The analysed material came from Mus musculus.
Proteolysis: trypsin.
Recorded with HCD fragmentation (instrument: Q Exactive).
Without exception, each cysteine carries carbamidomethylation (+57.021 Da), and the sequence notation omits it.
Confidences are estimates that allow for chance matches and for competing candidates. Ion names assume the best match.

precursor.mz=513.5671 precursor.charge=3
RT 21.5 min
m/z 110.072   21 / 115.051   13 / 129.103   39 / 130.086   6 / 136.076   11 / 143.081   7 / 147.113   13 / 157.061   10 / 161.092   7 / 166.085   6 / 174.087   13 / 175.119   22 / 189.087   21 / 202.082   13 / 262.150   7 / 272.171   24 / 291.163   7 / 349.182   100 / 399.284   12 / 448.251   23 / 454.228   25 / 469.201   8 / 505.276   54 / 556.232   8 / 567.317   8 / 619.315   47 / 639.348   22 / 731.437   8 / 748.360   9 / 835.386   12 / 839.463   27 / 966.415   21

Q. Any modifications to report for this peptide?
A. Yes; a diglycine remnant of ubiquitin on K4.

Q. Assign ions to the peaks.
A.
175.119,y1
262.150,y2
349.182,y3
448.251,y4
505.276,y5
619.315,y6
748.360,y7
835.386,y8
202.082,b2
556.232,b4-NH3
174.087,a2

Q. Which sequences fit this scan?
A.
* NSEK[GG]MSENGVSSR - 0.99

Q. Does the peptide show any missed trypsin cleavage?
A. There are none.

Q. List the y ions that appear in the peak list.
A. y1, y2, y3, y4, y5, y6, y7 and y8.

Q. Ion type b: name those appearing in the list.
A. b2.

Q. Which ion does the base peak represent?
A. The peak at m/z 349.182 comes from y3, that is, the last 3 residues (SSR), charge 1+.